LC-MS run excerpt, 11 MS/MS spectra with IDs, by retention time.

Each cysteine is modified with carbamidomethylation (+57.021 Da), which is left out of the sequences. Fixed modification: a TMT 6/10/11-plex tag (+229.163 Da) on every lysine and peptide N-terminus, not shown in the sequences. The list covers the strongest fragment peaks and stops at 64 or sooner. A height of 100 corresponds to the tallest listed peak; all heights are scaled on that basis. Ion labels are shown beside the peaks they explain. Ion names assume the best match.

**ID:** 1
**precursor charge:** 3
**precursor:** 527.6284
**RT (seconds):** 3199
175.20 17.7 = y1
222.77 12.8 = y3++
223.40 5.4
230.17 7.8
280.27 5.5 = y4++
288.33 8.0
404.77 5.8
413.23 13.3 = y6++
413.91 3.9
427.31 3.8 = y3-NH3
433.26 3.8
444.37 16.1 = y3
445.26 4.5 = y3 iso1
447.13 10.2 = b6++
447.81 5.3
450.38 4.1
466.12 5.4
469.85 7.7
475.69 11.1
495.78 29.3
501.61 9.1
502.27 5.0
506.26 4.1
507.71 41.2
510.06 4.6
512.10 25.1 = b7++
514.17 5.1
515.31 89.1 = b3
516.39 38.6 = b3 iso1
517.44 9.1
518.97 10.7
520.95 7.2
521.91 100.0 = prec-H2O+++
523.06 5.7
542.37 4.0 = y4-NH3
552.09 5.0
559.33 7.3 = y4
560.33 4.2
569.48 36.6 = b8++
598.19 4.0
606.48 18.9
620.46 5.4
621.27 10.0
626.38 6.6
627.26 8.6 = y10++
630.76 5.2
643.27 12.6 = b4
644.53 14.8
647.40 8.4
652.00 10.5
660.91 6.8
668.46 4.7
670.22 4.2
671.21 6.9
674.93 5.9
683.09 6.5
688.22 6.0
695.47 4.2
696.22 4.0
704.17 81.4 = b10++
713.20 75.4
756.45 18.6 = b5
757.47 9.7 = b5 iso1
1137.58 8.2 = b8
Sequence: VADQIHEDLRR
Probability: 99%
Intensity explained: 56%
Source protein: Glyceraldehyde-3-phosphate dehydrogenase (GAPDH3, A0SNX1)
Protein positions: 202-212
Neutral mass: 1579.863 Da
Residues the ladder does not order: A2-D3, L9-R10

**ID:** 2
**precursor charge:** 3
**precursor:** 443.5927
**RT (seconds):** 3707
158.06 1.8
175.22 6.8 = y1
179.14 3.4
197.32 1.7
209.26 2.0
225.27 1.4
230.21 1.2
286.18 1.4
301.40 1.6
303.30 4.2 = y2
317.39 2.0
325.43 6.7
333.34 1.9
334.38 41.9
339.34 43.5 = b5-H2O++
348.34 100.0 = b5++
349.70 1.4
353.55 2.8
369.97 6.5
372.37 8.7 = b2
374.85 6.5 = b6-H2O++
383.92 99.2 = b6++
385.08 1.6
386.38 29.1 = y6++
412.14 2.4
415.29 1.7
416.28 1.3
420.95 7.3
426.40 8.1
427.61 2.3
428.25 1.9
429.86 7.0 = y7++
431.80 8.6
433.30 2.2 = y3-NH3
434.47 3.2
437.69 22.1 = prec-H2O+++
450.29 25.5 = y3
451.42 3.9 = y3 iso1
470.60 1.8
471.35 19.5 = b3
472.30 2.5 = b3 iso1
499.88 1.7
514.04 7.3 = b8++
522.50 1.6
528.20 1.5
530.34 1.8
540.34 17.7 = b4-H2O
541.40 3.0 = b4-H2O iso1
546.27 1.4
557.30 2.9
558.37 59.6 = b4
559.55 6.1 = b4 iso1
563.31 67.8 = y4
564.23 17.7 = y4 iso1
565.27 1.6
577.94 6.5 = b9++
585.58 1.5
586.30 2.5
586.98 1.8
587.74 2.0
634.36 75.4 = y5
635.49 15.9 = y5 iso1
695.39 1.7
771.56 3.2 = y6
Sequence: AAVSHALFQR
Probability: 99%
Intensity explained: 83%
Source protein: Vesicle-fusing ATPase (PAPYR_9961, A0ABQ8U9R8)
Protein positions: 55-64
Neutral mass: 1327.756 Da
Residues the ladder does not order: A1-A2

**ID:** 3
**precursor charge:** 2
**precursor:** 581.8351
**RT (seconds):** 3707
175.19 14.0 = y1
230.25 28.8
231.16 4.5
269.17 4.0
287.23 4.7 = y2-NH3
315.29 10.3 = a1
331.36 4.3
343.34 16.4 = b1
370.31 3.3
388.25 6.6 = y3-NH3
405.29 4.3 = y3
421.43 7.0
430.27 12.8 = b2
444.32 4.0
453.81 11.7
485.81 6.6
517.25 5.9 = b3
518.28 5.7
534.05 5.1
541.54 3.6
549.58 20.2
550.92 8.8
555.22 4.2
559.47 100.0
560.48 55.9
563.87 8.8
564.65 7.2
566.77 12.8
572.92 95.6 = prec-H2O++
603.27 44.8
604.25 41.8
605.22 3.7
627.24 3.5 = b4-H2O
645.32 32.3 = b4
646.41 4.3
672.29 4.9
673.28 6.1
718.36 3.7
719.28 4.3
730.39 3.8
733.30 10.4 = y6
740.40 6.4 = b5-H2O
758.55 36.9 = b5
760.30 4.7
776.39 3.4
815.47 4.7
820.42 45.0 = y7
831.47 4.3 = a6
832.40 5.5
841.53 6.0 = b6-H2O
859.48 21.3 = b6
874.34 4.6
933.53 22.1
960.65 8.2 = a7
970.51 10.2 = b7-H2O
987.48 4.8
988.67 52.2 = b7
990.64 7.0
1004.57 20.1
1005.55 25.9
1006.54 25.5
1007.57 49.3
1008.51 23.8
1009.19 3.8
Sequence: LSSQLTER
Probability: 99%
Intensity explained: 39%
Source protein: CCR4-NOT transcription complex subunit 1 (PAPYR_2662, A0ABQ8UNT2)
Protein positions: 1312-1319
Neutral mass: 1161.656 Da
Residues the ladder does not order: none

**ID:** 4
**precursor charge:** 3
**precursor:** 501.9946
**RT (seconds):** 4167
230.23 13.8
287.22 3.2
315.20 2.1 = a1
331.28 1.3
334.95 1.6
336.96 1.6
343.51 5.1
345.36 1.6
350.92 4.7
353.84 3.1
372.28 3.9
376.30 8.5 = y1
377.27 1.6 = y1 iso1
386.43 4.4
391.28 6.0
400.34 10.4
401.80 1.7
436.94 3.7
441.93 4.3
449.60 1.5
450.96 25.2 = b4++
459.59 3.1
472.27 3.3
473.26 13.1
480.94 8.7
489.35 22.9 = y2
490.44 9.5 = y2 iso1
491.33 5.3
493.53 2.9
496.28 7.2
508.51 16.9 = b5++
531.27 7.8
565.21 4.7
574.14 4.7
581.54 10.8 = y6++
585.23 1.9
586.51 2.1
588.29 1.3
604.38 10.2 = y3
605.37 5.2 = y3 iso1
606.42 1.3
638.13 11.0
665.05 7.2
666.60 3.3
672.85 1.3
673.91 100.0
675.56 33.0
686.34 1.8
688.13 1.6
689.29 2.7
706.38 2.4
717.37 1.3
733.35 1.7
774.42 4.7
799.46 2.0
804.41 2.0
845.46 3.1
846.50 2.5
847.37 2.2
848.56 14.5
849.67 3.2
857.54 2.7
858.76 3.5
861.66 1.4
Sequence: IKAEDLK
Probability: 99%
Intensity explained: 25%
Source protein: Cathepsin B (PAPYR_4851, A0ABQ8UJB0)
Protein positions: 41-47
Neutral mass: 1502.962 Da
Residues the ladder does not order: K2-E4

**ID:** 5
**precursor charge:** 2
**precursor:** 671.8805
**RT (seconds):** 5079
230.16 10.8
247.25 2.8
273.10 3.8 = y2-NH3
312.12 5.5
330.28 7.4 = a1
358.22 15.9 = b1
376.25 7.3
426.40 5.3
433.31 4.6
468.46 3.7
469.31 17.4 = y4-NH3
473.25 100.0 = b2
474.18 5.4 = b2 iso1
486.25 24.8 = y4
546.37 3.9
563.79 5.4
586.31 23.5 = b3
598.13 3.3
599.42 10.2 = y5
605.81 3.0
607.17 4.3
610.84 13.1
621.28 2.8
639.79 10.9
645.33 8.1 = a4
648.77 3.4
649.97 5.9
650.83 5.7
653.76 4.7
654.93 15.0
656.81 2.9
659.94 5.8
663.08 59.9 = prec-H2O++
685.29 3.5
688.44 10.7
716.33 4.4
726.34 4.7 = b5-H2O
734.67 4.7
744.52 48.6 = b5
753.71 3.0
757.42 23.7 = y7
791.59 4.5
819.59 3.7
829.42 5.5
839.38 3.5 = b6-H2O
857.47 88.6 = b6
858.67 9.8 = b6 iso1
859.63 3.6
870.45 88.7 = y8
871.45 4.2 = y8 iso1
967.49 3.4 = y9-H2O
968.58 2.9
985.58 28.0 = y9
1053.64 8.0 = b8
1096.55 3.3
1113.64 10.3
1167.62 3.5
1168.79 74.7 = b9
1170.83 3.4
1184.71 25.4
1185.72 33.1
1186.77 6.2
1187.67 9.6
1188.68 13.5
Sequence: QDLSALPVDR
Probability: 99%
Intensity explained: 70%
Source protein: Inositol 1 (PAPYR_211, A0ABQ8UZI5)
Protein positions: 635-644
Neutral mass: 1341.746 Da
Residues the ladder does not order: S4-A5, P7-V8

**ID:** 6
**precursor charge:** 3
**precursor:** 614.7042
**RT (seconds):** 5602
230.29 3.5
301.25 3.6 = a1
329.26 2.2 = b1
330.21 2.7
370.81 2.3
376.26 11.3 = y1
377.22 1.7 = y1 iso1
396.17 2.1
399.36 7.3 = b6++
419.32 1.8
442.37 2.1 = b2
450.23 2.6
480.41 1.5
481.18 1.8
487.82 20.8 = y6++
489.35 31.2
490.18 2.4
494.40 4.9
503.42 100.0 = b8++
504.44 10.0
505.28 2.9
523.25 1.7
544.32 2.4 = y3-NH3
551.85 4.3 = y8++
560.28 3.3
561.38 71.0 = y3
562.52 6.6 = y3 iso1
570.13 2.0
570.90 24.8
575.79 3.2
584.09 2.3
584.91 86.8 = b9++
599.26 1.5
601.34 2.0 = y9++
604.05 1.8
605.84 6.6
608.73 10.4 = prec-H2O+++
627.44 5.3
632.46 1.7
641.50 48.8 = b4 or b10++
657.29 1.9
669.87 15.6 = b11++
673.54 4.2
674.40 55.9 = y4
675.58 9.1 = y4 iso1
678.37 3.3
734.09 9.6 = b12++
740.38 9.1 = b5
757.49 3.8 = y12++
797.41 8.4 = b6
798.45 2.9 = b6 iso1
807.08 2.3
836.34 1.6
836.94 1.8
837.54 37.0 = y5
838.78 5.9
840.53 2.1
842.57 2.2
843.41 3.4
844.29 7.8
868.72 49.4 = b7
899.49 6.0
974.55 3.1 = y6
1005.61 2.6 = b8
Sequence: VLQAVGAHYLGQK
Probability: 99%
Intensity explained: 78%
Source protein: proline--tRNA ligase (PAPYR_8004, A0ABQ8UBN1)
Protein positions: 308-320
Neutral mass: 1841.091 Da
Residues the ladder does not order: Q3-A4

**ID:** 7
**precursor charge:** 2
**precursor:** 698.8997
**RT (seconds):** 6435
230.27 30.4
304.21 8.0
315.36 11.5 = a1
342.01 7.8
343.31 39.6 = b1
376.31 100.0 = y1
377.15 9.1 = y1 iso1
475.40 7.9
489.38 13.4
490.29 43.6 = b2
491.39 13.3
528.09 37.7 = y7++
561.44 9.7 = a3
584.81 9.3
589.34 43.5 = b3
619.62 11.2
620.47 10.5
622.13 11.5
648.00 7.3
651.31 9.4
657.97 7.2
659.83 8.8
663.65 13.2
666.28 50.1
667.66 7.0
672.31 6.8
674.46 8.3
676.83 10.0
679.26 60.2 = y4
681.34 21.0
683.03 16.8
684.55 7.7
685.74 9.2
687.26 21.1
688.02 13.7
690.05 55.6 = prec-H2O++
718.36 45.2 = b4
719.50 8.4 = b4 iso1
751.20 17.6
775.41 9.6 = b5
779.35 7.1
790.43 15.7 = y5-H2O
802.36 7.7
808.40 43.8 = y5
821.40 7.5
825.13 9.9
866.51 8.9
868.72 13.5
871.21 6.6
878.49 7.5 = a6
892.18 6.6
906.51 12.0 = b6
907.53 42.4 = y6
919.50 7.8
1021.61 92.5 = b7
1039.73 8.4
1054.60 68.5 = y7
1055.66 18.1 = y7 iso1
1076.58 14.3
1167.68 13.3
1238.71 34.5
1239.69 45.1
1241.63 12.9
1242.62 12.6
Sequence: LFVEGMDK
Probability: 99%
Intensity explained: 57%
Source protein: DNA double-strand break repair Rad50 ATPase (PAPYR_5885, A0ABQ8UKV2)
Protein positions: 6541-6548
Neutral mass: 1395.785 Da
Residues the ladder does not order: none

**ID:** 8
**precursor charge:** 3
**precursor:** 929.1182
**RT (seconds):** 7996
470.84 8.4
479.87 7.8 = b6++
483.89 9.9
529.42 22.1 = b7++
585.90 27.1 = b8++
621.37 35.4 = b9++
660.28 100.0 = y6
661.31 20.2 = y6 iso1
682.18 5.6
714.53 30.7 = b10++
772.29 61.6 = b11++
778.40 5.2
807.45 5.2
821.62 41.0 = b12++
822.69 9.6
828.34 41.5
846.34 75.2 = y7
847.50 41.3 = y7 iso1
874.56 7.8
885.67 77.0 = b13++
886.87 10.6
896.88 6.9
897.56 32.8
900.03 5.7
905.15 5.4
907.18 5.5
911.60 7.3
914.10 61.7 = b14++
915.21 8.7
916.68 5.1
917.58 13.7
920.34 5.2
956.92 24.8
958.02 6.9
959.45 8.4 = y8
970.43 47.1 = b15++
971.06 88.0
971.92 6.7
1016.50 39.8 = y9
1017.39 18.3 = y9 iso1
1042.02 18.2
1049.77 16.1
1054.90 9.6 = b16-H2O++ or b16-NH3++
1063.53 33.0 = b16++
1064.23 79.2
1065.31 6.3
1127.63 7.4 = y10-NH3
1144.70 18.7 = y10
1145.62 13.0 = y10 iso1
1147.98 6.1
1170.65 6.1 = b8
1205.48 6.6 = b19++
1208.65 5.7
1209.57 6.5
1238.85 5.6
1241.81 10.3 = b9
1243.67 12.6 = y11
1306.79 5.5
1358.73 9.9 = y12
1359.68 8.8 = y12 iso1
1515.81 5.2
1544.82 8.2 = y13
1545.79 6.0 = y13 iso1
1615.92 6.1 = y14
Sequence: WASHSCVIAWDVQGIWPADSDR
Probability: 98%
Intensity explained: 64%
Source protein: 77 kDa echinoderm microtubule-associated protein (PAPYR_3190, A0ABQ8UN04)
Protein positions: 540-561
Neutral mass: 2784.333 Da
Residues the ladder does not order: W1-C6, P17-D19, S20-R22

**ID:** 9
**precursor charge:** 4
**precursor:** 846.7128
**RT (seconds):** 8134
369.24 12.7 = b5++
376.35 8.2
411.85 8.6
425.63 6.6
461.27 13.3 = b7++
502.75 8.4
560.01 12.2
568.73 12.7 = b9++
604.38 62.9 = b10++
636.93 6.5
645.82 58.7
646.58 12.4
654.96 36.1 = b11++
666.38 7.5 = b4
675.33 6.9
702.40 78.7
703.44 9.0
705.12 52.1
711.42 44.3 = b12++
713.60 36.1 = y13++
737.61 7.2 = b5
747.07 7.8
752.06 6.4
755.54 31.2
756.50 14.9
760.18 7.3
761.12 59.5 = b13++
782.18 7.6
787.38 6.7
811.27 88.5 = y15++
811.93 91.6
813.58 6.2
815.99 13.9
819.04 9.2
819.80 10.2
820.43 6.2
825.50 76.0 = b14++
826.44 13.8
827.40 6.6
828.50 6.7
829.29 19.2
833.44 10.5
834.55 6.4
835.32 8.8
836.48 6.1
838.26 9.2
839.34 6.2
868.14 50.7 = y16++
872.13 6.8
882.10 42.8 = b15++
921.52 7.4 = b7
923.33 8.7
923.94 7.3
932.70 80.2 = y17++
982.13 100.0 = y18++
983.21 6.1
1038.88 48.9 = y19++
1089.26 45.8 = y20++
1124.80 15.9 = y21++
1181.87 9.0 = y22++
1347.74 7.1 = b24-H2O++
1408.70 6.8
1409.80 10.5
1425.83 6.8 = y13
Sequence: ALHDAIATNATLVELPVPTQDIQAAFHAAR
Probability: 90%
Intensity explained: 58%
Source protein: Leucine-rich repeat-containing protein 16 (PAPYR_6690, A0ABQ8UJY2)
Protein positions: 606-635
Neutral mass: 3382.822 Da
Residues the ladder does not order: A1-D4, I6-A7, P16-V17, P18-R30

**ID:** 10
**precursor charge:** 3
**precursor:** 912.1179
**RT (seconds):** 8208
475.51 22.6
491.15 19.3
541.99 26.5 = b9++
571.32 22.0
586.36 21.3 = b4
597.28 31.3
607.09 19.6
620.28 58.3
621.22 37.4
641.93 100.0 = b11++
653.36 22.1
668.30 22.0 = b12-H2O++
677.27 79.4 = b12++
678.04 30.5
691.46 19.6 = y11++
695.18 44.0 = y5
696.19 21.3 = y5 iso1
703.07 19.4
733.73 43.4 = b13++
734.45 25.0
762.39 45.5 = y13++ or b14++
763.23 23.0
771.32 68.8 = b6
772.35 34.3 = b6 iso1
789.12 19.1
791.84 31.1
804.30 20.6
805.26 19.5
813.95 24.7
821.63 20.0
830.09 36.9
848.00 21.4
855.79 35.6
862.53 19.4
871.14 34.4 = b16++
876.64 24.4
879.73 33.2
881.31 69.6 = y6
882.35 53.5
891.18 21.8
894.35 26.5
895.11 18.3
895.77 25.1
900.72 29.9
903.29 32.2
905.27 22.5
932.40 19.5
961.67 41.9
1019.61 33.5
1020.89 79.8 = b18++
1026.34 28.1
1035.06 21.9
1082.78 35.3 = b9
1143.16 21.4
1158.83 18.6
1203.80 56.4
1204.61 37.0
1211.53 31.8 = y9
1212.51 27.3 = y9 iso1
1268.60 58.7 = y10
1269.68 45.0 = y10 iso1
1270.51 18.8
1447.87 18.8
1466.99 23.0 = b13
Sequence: ITAAGQPLTEAALGGCLWDEM[+15.9949]ER
Probability: 90%
Intensity explained: 44%
Source protein: Carbohydrate kinase PfkB domain-containing protein (PAPYR_10544, A0ABQ8UBI0)
Protein positions: 376-398
Neutral mass: 2733.332 Da
Residues the ladder does not order: I1-A4, G5-Q6, P7-T9, E10-A11, G15-C16, D19-R23

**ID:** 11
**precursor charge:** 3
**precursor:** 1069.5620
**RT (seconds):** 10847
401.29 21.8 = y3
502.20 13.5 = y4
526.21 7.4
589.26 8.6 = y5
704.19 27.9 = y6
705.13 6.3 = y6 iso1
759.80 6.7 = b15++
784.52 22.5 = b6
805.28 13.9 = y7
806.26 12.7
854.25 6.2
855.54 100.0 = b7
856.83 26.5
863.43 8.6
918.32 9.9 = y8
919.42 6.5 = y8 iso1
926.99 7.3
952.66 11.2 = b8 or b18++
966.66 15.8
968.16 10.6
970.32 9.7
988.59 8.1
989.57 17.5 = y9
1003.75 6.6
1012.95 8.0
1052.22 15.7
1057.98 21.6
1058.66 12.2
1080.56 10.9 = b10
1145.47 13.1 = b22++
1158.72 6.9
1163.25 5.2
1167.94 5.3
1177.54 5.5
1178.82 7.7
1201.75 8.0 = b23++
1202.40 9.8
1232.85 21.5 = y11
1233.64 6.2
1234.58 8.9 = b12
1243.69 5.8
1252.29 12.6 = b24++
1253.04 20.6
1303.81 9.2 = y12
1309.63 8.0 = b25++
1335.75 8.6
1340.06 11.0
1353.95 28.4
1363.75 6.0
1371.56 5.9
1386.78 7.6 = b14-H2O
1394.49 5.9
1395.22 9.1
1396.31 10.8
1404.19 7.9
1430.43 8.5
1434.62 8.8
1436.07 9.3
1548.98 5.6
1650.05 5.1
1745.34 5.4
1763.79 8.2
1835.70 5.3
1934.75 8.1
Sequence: VLAEAAAPGAGPAVIAEWAGWALTDSTPER
Probability: 90%
Intensity explained: 47%
Source protein: Nucleolar pre-ribosomal-associated protein 1 (PAPYR_2787, A0ABQ8UR54)
Protein positions: 1667-1696
Neutral mass: 3205.664 Da
Residues the ladder does not order: V1-A6, P8-A10, G11-P12, A13-I15, A16-W18, G20-W21, P28-R30

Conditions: Organism(s): Paratrimastix pyriformis. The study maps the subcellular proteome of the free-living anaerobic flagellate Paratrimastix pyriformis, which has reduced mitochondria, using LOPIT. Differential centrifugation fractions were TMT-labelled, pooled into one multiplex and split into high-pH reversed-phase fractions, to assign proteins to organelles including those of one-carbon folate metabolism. Protease for the digest: trypsin. Tandem mass spectra were obtained on Orbitrap Fusion by means of CID fragmentation. The fragment scans are low resolution (about ±0.5 m/z).